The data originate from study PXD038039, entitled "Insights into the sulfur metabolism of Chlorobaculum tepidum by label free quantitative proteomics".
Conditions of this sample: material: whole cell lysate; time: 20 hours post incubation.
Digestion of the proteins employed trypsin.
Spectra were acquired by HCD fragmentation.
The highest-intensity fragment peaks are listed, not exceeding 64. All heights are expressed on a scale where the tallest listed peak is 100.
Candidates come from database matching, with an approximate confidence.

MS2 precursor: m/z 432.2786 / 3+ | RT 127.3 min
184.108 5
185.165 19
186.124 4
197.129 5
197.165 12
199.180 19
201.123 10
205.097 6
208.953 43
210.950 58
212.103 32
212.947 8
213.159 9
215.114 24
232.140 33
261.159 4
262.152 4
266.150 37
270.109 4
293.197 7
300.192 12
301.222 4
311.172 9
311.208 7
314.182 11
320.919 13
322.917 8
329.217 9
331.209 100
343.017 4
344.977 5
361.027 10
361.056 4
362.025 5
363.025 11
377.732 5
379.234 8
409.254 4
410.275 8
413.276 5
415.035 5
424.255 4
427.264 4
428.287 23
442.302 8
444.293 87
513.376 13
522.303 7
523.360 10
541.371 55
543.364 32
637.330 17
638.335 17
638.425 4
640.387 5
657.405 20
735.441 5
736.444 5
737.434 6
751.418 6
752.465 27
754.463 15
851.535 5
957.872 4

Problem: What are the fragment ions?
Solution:
- y2, 232.140
- y3, 331.209
- y4, 444.293
- y5, 543.364
- y6, 657.405
- y7, 754.463
- y7(2+), 377.732
- b3, 329.217
- b4, 428.287
- b5, 541.371
- b6, 638.425
- b7, 752.465
- b8, 851.535
- y2-17, 215.114
- y3-17, 314.182
- y4-17, 427.264
- y7-17, 737.434
- b3-18, 311.208
- b4-18, 410.275
- b5-18, 523.360
- b7-17, 735.441
- a3, 301.222
- a5, 513.376
- int(PN-28), 184.108
- int(IV-28), 185.165
- int(SI), 201.123
- int(PN), 212.103
- int(IV), 213.159
- int(SIV), 300.192
- int(PNV), 311.172
- int(SIVL), 413.276
- int(VLPN), 424.255

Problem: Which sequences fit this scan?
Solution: KSIVLPNVLVGR
ID confidence: confident, 99%